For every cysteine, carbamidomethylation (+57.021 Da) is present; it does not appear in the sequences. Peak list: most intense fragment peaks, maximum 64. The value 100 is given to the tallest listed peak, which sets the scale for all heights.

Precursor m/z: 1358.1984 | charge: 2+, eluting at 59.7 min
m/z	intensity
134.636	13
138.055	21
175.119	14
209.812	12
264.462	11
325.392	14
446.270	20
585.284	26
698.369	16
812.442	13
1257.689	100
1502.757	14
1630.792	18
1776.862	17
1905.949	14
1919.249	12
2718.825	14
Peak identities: 175.119 y1+, 446.270 y4+, 585.284 b5+, 698.369 b6+, 1257.689 y11+, 1776.862 y15+
Top candidate: EVVQEILQFQEDPQTKEEVASLR
Estimated probability: 0.90
Molecular formula: C118H191N31O42; Monoisotopic mass: 2714.3763 Da; Precursor mass error: +2.2 ppm; Explained intensity: 55%; Bonds covered: 6 of 22; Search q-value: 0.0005; Organism: Homo sapiens; Order not shown by the fragments: E1-E5, L7-Q8, F9-D12, P13-V19, A20-L22

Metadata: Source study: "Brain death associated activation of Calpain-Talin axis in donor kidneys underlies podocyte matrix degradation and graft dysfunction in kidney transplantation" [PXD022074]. Organism of origin: Homo sapiens. Conditions of this sample: run type: fraction series; material: kidney cortex biopsy, pooled; fraction: gel slice 05. Proteins were subjected to digestion with trypsin. The mass spectrometer was Q Exactive HF.